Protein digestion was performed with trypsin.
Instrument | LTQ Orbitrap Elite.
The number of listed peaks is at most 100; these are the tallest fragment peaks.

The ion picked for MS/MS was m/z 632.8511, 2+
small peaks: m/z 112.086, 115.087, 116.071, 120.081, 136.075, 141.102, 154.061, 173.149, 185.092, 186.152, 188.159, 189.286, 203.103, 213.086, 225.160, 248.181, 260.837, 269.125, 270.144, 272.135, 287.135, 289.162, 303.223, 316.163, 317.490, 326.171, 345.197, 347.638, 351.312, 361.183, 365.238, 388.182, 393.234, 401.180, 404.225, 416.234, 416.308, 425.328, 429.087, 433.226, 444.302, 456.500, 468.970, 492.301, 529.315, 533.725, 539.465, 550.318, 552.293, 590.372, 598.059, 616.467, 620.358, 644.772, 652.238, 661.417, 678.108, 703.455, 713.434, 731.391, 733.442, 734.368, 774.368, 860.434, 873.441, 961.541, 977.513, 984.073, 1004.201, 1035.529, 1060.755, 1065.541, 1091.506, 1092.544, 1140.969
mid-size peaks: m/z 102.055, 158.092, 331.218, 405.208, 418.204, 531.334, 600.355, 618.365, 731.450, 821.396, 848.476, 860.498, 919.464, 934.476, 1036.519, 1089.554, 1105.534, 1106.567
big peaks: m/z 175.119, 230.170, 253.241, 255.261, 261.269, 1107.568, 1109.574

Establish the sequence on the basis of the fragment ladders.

The uncharged mass of the precursor at m/z 632.8511 (2+) is 1263.688 Da.

y ladder as read from the C-terminus, with water plus a proton (19.018) as the base:
y1 175.119: +156.101 = R
y3 405.208: +230.089 = maybe E + T, or M + V; order not shown
y? 734.368: +329.160 = a stretch that the mass alone does not identify
y? 821.396: +87.028 = S
y? 934.476: +113.080 = L/I
Final y -> MH+: 330.22 = T with the terminal +229.16

b series read N-terminus first; origin at a proton (1.007):
b1 331.218: +330.211 = T with the terminal +229.16
b2 444.302: +113.084 = L/I
b3 531.334: +87.032 = S
b4 618.365: +87.031 = S
b5 731.450: +113.085 = L/I
b6 860.498: +129.048 = E
b7 961.541: +101.043 = T
Subtract the last b ion from the whole peptide (MH+, less water): 285.14 = maybe E + R, or V + W; order not shown

The complement of y 175.119 lies 129.04 from b 961.541: E

The assignment is (tmt)-TISSLETER, and calculation gives its mass as 1263.687 Da. The mass differences alone cannot distinguish L from I.

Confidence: firm, 99%
What each peak is: 175.119 (y1) | 405.208 (y3) | 734.368 (y6) | 821.396 (y7) | 934.476 (y8) | 331.218 (b1) | 444.302 (b2) | 531.334 (b3) | 618.365 (b4) | 731.450 (b5) | 860.498 (b6) | 961.541 (b7) | 158.092 (y1-17) | 287.135 (y2-17) | 388.182 (y3-17) | 600.355 (b4-18) | 713.434 (b5-18) | 303.223 (a1) | 416.308 (a2) | 590.372 (a4) | 703.455 (a5) | 102.055 (E immonium) | 112.086 (R-17 immonium) | 230.170 (tag ion)